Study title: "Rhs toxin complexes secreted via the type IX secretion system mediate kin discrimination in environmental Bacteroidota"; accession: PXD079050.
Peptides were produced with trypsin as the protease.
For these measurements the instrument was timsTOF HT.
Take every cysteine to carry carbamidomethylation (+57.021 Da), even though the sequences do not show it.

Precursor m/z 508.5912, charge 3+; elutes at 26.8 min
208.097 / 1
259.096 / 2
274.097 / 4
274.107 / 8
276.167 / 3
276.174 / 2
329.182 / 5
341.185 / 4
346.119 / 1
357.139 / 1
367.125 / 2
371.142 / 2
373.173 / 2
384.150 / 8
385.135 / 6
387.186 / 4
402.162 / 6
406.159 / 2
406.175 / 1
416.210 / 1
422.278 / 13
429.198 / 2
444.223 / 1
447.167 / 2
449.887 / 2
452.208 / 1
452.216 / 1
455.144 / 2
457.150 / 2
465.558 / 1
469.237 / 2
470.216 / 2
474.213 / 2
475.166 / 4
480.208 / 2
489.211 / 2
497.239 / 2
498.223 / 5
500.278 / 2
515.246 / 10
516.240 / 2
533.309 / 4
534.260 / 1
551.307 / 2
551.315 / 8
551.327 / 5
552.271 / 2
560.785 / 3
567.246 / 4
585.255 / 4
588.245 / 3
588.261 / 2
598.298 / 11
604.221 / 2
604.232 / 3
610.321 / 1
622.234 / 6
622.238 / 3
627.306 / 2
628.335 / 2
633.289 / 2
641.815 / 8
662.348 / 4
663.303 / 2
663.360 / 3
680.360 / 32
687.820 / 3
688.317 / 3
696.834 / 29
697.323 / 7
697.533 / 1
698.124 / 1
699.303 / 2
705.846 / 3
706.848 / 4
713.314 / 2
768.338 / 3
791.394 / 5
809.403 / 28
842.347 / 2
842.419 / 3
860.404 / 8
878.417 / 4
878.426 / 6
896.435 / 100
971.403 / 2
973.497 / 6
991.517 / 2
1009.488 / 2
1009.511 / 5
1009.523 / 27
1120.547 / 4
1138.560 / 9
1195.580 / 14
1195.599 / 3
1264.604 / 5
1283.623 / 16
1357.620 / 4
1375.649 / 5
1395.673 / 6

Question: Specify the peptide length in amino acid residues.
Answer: The peptide is 13 residues long.

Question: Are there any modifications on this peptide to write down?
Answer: None.

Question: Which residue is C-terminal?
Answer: Lysine (K)

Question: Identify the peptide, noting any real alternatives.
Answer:
1. IQSGEISEEEFKK, 0.99

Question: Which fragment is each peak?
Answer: [(276.167, "y4^2+"), (329.182, "b3"), (387.186, "int SGEI"), (402.162, "int QSGE"), (406.159, "int EEF"), (422.278, "y3"), (475.166, "int SEEE"), (497.239, "b5-H2O"), (498.223, "b5-NH3"), (515.246, "b5"), (533.309, "y4-H2O"), (534.260, "int EEFK"), (551.315, "y4"), (560.785, "y9-H2O^2+"), (598.298, "y10^2+"), (610.321, "b6-H2O"), (628.335, "b6"), (633.289, "y11-NH3^2+"), (641.815, "y11^2+"), (662.348, "y5-H2O"), (680.360, "y5"), (696.834, "y12-H2O^2+"), (697.323, "y12-NH3^2+"), (705.846, "y12^2+"), (791.394, "y6-H2O"), (809.403, "y6"), (878.426, "y7-H2O"), (896.435, "y7"), (991.517, "y8-H2O"), (1009.523, "y8"), (1120.547, "y9-H2O"), (1138.560, "y9"), (1195.580, "y10"), (1264.604, "y11-H2O")]

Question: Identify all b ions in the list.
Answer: b3, b5 and b6.

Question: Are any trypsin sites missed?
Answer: 1 found, after K12.